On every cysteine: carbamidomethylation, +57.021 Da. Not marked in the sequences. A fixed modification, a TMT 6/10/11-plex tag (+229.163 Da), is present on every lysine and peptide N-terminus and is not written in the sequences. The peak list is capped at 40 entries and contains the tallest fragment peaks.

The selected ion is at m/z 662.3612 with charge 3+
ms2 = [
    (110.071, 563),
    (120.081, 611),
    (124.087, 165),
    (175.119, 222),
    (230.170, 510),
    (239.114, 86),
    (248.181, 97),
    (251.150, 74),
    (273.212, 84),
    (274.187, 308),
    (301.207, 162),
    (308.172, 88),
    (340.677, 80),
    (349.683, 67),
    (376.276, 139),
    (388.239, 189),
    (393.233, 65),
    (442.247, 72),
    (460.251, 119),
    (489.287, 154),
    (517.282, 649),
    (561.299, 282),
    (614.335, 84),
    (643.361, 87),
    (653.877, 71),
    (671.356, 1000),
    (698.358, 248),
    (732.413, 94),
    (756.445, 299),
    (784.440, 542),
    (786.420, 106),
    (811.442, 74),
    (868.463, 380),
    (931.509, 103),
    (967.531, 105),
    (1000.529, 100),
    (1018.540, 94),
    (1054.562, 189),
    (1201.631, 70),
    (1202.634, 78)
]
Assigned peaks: 175.119 = y1 | 274.187 = y2 | 460.251 = y4 | 561.299 = y5 | 698.358 = y6 | 349.683 = y6 2+ | 811.442 = y7 | 868.463 = y8 | 967.531 = y9 | 1054.562 = y10 | 1201.631 = y11 | 301.207 = b1 | 388.239 = b2 | 517.282 = b3 | 614.335 = b4 | 671.356 = b5 | 784.440 = b6 | 931.509 = b7 | 1018.540 = b8 | 340.677 = y6-H2O 2+ | 1000.529 = b8-H2O | 273.212 = a1 | 489.287 = a3 | 643.361 = a5 | 756.445 = a6 | 239.114 = int HT | 251.150 = int LH | 308.172 = int GLH | 110.071 = immonium H | 120.081 = immonium F | 230.170 = cleaved tag | 1202.634 = y11 M+1
Match: ASEPGLFSVGLHTGEVR
Chance of being right: 99%
Modified residues: only the fixed ones; Intensity explained: 90%; Backbone bonds with an ion: 15 of 16; Observed mass: 1984.062 Da; Order taken from the database: G14-E15

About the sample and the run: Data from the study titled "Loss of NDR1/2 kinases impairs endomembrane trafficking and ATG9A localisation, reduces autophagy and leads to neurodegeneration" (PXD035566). organism=Mus musculus. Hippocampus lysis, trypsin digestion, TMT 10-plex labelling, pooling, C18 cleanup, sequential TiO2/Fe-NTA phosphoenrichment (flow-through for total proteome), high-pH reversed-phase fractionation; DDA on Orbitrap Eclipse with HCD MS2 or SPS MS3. The protease here was trypsin. Note that the data were acquired on Orbitrap Eclipse with HCD fragmentation.